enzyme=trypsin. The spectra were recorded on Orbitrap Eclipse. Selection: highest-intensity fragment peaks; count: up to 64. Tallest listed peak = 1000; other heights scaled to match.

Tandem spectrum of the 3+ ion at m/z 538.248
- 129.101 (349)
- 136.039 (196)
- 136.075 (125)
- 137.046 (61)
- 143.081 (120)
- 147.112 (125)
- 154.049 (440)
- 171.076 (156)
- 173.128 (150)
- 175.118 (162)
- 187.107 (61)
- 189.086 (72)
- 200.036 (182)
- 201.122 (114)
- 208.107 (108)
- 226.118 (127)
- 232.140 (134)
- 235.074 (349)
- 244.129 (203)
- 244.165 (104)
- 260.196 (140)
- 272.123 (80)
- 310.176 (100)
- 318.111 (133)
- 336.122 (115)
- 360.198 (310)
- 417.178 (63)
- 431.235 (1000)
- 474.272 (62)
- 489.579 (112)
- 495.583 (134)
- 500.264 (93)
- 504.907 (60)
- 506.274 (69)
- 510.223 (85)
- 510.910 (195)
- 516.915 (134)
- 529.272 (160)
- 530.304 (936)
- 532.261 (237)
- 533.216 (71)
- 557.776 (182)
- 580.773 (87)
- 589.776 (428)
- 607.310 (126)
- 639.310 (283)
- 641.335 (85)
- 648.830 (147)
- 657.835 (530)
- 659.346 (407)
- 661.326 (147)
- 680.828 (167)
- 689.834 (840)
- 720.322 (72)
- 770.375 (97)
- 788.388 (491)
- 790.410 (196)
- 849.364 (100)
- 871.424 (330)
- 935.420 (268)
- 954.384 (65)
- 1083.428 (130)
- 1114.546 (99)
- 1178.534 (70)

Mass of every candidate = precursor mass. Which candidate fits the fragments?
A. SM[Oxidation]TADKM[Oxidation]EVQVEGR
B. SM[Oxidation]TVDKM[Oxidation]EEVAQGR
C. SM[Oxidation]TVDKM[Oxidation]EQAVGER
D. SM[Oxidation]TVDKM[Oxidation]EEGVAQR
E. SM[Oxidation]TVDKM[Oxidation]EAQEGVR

Option B.

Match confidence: 0.99
Explained peaks: 175.118 [y(1)] | 232.140 [y(2)] | 360.198 [y(3)] | 431.235 [y(4)] | 530.304 [y(5)] | 659.346 [y(6)] | 788.388 [y(7)] | 935.420 [y(8)] | 532.261 [y(9) 2+] | 1178.534 [y(10)] | 589.776 [y(10) 2+] | 639.310 [y(11) 2+] | 689.834 [y(12) 2+] | 235.074 [b(2)] | 336.122 [b(3)] | 954.384 [b(8)] | 1083.428 [b(9)] | 641.335 [y(6)-H2O] | 770.375 [y(7)-H2O] | 871.424 [y(8)-CH4SO] | 500.264 [y(9)-CH4SO 2+] | 1114.546 [y(10)-CH4SO] | 557.776 [y(10)-CH4SO 2+] | 580.773 [y(10)-H2O 2+] | 607.310 [y(11)-CH4SO 2+] | 657.835 [y(12)-CH4SO 2+] | 680.828 [y(12)-H2O 2+] | 171.076 [b(2)-CH4SO] | 272.123 [b(3)-CH4SO] | 318.111 [b(3)-H2O] | 417.178 [b(4)-H2O] | 533.216 [b(9)-H2O 2+] | 516.915 [p-CH4SO 3+] | 173.128 [int(TV-CO)] | 201.122 [int(TV)] | 244.129 [int(DK)]